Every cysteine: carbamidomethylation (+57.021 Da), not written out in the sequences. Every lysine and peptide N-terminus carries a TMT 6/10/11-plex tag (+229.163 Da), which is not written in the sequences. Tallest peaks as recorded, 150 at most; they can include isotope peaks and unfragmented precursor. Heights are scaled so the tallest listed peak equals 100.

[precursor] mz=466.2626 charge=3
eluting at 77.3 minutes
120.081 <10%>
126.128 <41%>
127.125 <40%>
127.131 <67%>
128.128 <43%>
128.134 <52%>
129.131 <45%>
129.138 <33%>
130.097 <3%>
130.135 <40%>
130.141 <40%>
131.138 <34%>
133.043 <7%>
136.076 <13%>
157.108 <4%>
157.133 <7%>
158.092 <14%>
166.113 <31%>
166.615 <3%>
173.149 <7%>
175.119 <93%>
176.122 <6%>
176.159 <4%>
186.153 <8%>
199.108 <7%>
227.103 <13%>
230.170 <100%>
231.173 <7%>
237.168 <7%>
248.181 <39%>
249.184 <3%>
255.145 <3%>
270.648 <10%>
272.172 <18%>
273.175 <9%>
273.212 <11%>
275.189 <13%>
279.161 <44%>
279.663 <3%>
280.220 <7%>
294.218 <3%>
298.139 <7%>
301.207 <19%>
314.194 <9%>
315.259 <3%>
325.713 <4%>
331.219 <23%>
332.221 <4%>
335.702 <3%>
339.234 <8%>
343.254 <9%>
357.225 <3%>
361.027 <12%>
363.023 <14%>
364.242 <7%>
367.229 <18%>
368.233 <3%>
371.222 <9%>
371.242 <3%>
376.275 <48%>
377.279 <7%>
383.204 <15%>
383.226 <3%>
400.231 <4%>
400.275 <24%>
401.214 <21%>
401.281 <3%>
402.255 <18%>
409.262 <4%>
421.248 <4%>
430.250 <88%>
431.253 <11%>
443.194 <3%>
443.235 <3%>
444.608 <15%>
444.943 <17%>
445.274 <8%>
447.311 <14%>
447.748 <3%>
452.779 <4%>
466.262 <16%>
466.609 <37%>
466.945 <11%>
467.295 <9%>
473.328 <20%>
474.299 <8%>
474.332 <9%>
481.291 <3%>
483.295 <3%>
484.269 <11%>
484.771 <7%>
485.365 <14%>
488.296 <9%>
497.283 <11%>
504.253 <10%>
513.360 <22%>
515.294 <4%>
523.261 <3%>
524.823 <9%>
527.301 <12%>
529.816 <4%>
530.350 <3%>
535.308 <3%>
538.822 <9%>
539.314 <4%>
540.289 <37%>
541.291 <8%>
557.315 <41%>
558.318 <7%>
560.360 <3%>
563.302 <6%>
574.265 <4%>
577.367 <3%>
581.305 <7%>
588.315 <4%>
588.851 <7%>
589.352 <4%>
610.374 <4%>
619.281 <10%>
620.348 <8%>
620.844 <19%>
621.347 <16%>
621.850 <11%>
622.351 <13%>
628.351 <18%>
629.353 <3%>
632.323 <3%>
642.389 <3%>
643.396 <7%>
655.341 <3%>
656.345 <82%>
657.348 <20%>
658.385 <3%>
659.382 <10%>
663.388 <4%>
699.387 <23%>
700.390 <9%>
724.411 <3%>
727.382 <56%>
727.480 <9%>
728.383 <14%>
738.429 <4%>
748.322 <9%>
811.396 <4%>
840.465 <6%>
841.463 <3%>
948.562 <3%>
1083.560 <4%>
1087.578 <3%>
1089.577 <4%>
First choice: AEPEAIPERR
How sure: 0.99
PTMs: only the fixed ones
Formula: C57[13C]4H102N17[15N]O19
Precursor mass error: -1.0 ppm
Intensity explained: 63%
Bond coverage: 8 of 9
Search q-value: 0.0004
Protein's organism: Homo sapiens
Residues whose order the peaks leave open: P7-E8
Annotated peaks: tag reporter (126.128), tag reporter (127.125), tag reporter (127.131), tag reporter (128.128), tag reporter (128.134), tag reporter (129.131), tag reporter (129.138), tag reporter (130.135), tag reporter (130.141), tag reporter (131.138), y1-H2O (157.108), y1-NH3 (158.092), y2++ (166.113), y2++ isotope (166.615), y1 (175.119), y1 isotope (176.122), int EP-CO (199.108), int EP (227.103), tag ion (230.170), tag ion isotope (231.173), y4-NH3++ (270.648), a1 (273.212), y4++ (279.161), y4++ isotope (279.663), int PEA (298.139), b1 (301.207), y2-NH3 (314.194), y2 (331.219), y2 isotope (332.221), y5++ (335.702), y6++ (371.222), int PER (383.204), a2 (402.255), b2 (430.250), b2 isotope (431.253), y3-NH3 (443.235), prec+++ (466.262), y8++ (484.269), y8++ isotope (484.771), b3 (527.301), y4-NH3 (540.289), y4-NH3 isotope (541.291), y4 (557.315), y4 isotope (558.318), a4 (628.351), a4 isotope (629.353), b4 (656.345), b4 isotope (657.348), a5 (699.387), a5 isotope (700.390), y6-NH3 (724.411), b5 (727.382), b5 isotope (728.383), b6 (840.465), b6 isotope (841.463)

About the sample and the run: The specimen is from Homo sapiens. The sample: material: lung tissue; clinical group: never-smoker lung adenocarcinoma without EGFR or ALK alteration; extract: tryptic peptides, high-pH reversed-phase fraction, global proteome; fraction: 5. The proteins underwent trypsin digestion. The spectra come from Q Exactive, and fragmentation was by HCD.